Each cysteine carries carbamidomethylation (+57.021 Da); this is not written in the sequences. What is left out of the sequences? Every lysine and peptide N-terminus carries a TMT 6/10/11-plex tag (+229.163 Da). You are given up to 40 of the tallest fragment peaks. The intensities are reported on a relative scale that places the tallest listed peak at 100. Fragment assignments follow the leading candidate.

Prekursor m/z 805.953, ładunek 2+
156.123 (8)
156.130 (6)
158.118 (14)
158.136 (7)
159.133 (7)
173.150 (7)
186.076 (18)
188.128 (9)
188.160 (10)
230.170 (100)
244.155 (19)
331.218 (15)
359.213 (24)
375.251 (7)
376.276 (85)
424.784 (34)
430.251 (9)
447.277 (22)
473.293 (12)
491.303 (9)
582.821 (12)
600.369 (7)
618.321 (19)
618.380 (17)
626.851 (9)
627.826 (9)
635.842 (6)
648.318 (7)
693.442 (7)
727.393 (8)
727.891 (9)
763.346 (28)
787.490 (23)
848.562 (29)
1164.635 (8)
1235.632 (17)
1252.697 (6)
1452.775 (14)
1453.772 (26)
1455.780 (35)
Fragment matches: 376.276: y1, 491.303: y2, 848.562: y3, 1252.697: y6, 626.851: y6^2, 359.213: b1, 430.251: b2, 648.318: b3, 763.346: b4, 1235.632: b6, 618.321: b6^2, 473.293: y2-H2O, 1164.635: y5-NH3, 582.821: y5-NH3^2, 331.218: a1, 230.170: whole tag
Ranking:
1. EAW[+31.9898]DKDK (0.90)
PTMs: dioxidation on W3
Calculated monoisotopic mass: 1609.8920 Da
Intensity explained: 54%
Bond coverage: 6 of 6
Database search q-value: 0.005
Species: Mus musculus
Residues the ladder does not order: none

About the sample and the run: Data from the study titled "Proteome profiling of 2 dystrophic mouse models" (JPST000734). In terms of species, the sample is from Mus musculus. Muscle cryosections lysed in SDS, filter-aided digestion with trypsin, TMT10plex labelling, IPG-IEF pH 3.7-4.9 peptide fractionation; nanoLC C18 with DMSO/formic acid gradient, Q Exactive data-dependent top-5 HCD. Recorded for this sample: strain: C57BL/6 background; material: tibialis anterior muscle; health: mixed: healthy and Duchenne muscular dystrophy models; time: 16 weeks of age; multiplexed genotypes: wild type, mdx, mdx52 (3 mice each); fraction: IEF fraction 54. The digestion used trypsin. The fragmentation method was HCD, and the measurements were made on Q Exactive.